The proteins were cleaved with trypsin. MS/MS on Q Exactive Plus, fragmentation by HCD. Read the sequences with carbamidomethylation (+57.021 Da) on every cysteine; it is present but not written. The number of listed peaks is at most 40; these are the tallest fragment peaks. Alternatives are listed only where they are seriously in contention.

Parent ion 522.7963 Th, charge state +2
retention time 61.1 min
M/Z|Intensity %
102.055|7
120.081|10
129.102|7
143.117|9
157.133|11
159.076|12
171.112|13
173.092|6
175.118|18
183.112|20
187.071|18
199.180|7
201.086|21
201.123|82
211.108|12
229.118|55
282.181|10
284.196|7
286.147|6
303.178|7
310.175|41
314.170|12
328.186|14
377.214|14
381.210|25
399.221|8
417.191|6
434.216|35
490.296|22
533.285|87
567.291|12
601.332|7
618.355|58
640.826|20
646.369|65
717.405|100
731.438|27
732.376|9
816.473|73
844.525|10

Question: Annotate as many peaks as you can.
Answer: y1 175.118, y2 303.178, y3 434.216, y4 533.285, y5 646.369, y6 717.405, y7 816.473, b2 229.118, b3 328.186, b4 399.221, y2-NH3 286.147, y3-NH3 417.191, b2-H2O 211.108, b3-H2O 310.175, b4-H2O 381.210, a1 102.055, a2 201.123, int. VA-CO 143.117, int. VA 171.112, int. VAI 284.196

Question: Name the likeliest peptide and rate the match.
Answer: EVVAIVMQR
Estimated probability: 0.99

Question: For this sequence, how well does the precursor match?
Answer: Error in ppm: -1.6 (calculated m/z 522.7972).